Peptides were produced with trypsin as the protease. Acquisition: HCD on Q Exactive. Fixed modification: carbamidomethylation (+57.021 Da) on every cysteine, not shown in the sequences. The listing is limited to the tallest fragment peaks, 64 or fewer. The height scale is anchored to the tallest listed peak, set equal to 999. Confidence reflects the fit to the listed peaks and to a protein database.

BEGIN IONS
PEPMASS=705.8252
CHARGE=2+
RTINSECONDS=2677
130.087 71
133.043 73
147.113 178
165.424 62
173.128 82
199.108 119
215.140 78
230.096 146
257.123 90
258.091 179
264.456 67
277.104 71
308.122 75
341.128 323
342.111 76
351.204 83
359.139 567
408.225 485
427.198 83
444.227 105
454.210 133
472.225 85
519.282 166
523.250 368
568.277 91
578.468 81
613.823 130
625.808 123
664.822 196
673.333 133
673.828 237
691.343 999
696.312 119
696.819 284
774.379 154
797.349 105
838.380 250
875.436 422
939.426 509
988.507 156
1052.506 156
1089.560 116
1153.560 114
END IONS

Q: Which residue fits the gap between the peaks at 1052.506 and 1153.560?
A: Between the peaks lies a gap of 101.054, matching threonine (T), for which the residue mass is 101.048.

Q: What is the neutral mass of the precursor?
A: Evaluating 2 × (m/z − 1.00728) gives 1409.636 Da.

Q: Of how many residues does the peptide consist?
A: The peptide has 13 residues.

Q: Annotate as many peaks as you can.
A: 147.113: y1 +K | 351.204: y3 +GF | 408.225: y4 +G | 523.250: y5 +N[+0.9840] | 691.343: y7 +PA | 838.380: y8 +M[+15.9949] | 939.426: y9 +T | 1052.506: y10 +L | 1153.560: y11 +T | 625.808: y12++ +P | 258.091: b2 +CP | 359.139: b3 +T | 472.225: b4 +L | 130.087: y1-NH3 | 774.379: y8-CH4SO | 988.507: y10-CH4SO | 1089.560: y11-CH4SO | 568.277: y11-H2O++ | 341.128: b3-H2O | 454.210: b4-H2O | 133.043: a1 | 230.096: a2 | 444.227: a4 | 673.828: parent-CH4SO++ | 696.819: parent-H2O++ | 199.108: int. PT | 215.140: int. TL

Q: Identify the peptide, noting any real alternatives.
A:
1. CPTLTM[+15.9949]PAN[+0.9840]GGFK, 99%

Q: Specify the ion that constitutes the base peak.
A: Ion y7 is the peak at m/z 691.343: the last 7 residues (PANGGFK), charge 1+.